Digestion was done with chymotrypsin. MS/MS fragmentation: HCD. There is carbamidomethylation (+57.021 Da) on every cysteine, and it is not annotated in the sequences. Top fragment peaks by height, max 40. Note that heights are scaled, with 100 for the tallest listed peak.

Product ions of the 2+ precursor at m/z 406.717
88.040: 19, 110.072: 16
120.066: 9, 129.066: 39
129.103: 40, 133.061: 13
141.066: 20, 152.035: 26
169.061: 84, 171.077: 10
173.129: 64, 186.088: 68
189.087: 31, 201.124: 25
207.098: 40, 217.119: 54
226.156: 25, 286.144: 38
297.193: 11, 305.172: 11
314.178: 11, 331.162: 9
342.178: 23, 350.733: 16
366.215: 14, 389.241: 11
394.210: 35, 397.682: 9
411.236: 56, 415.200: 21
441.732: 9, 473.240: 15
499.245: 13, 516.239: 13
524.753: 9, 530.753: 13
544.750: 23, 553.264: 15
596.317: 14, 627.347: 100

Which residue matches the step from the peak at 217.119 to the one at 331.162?
The observed gap, 114.043, agrees with the residue mass of asparagine (N), 114.043.

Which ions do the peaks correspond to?
- 120.07: y1
- 169.06: b2-NH3
- 186.09: b2
- 217.12: y2
- 226.16: PK internal
- 297.19: PKA internal
- 305.17: y6-H2O(2+)
- 314.18: y6(2+)
- 331.16: y3
- 394.21: b4-NH3
- 411.24: b4
- 596.32: b6
- 627.35: y6

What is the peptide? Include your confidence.
GQPKANPT
How sure: confident, 99%

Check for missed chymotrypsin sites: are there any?
No missed sites.

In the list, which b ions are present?
b2, b4 and b6.

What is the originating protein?
Immunoglobulin lambda-1 light chain (P0DOX8), residues 111 to 118 (not unique: other genes encoding it, 2).